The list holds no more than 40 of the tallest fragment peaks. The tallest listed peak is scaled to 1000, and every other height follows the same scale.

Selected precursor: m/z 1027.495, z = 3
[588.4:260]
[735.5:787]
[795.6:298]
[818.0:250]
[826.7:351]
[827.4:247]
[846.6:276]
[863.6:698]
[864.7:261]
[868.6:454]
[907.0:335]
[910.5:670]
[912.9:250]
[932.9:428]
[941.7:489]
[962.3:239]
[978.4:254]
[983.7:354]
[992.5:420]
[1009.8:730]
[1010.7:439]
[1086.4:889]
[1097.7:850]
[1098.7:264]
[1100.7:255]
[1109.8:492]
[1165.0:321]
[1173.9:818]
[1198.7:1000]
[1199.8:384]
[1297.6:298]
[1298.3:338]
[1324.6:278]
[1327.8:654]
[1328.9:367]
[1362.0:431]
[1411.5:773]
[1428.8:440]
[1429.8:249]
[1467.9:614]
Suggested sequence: GKEN[Deamidated]AFFDPNTEMGLTETAYQFTAGVLK (fair) / GKENAFFDPN[Deamidated]TEMGLTETAYQFTAGVLK (speculative)
The site of the modification is ambiguous.
Measured neutral mass: 3079.463 Da
Marked peaks, taking the likeliest candidate:
y11: 1198.7
y20 2+: 1086.4
y10: 1097.7
b21 2+: 1173.9
y7: 735.5
b26 2+: 1411.5
y8: 863.6
b8: 910.5
y12: 1327.8
b27 2+: 1467.9
b20 2+: 1109.8
b16-H2O 2+: 868.6
y13: 1428.8
b25 2+: 1362.0
b18 2+: 992.5
y11 isotope: 1199.8
y12 isotope: 1328.9
b7: 795.6
b23 2+: 1297.6
b24-H2O 2+ or b24-NH3 2+: 1324.6
y8-NH3: 846.6
y10 isotope: 1098.7
y8 isotope: 864.7
y6: 588.4
b20-H2O 2+: 1100.7
b15-H2O 2+: 818.0
y13 isotope: 1429.8

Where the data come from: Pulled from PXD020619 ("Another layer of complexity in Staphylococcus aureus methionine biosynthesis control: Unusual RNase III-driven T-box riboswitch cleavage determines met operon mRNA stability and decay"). The sample was obtained from Staphylococcus aureus subsp. aureus str. Newman. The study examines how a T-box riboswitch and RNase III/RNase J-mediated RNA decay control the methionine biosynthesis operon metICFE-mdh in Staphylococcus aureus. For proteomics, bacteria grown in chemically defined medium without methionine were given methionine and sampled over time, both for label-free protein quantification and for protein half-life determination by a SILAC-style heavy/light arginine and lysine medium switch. Proteins were subjected to digestion with trypsin. The method of fragmentation was CID. Fragment tolerance: 0.5 m/z.